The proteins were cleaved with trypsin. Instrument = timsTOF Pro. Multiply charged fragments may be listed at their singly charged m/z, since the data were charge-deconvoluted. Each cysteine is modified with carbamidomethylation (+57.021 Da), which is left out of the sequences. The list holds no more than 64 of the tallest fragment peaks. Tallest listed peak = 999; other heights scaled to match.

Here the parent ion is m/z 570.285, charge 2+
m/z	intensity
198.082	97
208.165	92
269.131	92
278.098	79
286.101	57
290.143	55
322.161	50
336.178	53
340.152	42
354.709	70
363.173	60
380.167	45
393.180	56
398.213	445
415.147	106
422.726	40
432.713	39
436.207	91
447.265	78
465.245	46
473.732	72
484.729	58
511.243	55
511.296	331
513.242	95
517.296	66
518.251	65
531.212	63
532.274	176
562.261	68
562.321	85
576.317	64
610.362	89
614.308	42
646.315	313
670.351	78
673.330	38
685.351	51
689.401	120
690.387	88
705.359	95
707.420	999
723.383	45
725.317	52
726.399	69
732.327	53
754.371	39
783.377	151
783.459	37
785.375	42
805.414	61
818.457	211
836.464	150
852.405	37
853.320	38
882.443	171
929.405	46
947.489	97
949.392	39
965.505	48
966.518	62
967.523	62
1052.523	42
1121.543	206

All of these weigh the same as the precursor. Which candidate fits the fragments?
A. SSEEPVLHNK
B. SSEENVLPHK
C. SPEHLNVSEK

A
The b and y ion matches total 7 for A, 4 for B and 2 for C.

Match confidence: firm
Fragment matches: 286.101 b3-18; 398.213 y3; 415.147 b4-18; 511.296 y4; 518.251 y9-17^2+; 610.362 y5; 690.387 y6-17; 707.420 y6; 818.457 y7-18; 836.464 y7; 947.489 y8-18; 965.505 y8; 1052.523 y9